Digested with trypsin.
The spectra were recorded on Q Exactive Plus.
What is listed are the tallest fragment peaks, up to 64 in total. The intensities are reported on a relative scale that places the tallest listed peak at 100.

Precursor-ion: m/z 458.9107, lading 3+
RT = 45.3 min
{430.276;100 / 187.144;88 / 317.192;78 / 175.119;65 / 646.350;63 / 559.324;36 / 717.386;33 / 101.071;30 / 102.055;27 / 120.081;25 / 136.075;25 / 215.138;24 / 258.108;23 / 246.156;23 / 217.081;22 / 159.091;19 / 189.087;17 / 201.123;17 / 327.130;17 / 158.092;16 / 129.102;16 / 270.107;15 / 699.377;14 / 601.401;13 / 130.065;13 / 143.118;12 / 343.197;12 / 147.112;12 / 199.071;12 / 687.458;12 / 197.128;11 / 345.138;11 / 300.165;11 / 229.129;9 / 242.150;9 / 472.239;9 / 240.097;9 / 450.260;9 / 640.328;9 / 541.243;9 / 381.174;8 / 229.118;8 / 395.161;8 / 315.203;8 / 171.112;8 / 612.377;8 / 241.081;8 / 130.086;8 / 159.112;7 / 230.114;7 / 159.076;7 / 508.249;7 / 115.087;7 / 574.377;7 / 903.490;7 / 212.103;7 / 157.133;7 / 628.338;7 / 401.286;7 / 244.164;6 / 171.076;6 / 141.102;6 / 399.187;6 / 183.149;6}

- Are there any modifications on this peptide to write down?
  Nope.

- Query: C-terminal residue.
  R = arginine.

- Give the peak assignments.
  y1 +R: 175.119
y2 +A: 246.156
y3 +A: 317.192
y4 +L: 430.276
y5 +E: 559.324
y6 +S: 646.350
y7 +A: 717.386
y9 +SV: 903.490
b2 +TL: 215.138
b3 +Q: 343.197
b4 +E: 472.239
y1-NH3: 158.092
y2-NH3: 229.129
y3-NH3: 300.165
y6-H2O: 628.338
y7-H2O: 699.377
b2-H2O: 197.128
b6-H2O: 640.328
a2: 187.144
a3: 315.203
internal VA-CO: 143.118
internal AS: 159.076
internal VA: 171.112
internal ES-CO: 189.087
internal ES-H2O: 199.071
internal ES: 217.081
internal QE-CO: 230.114
internal QE-H2O: 240.097
internal LQ: 242.150
internal QE: 258.108
internal QES-H2O: 327.130
internal QES: 345.138
Q immonium: 101.071
E immonium: 102.055

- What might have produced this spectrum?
  * TLQESVASELAAR, 99%

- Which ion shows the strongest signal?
  Assignment for m/z 430.276: y4, i.e. the last 4 residues (LAAR), charge 1+.